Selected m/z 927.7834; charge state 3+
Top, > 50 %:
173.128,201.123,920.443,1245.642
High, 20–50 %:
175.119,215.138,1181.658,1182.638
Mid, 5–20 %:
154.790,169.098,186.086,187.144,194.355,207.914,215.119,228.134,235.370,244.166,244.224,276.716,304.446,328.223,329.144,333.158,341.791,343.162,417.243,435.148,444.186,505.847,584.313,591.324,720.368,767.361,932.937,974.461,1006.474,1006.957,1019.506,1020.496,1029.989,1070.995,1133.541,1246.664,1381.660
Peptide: SLLNDVQFGQFGDDPKEEVM(+15.99)VLER
Estimated confidence: 90%
Lower-ranked matches: none close
Elemental formula: C121H189N31O42S
Calculated mass: 2780.3327 Da
Matched intensity: 41%
Backbone bonds with an ion: 7 of 23
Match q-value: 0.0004
Protein match: Cyclin-K (CCNK, O75909)
Position in protein: 122-145
Protein's organism: Homo sapiens
Measured neutral mass: 2780.328 Da
Fragment ions:
mz,ion
175.12,y1
417.24,y3
1020.50,y8
1245.64,y10
932.94,y16++
1006.47,y17++
201.12,b2
1181.66,y10-CH4SO
173.13,a2
329.14,internal-NDV
333.16,internal-QFG
343.16,internal-LND
435.15,internal-FGDD

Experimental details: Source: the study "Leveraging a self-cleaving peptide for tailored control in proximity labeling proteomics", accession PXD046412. The analysed material came from Homo sapiens. Sample conditions: material: cells; extract: streptavidin pull-down of biotinylated proteins. Digestion protease: trypsin. MS used: Q Exactive HF. These are deconvoluted peaks, so an ion of higher charge, the precursor included, can appear at its 1+ m/z.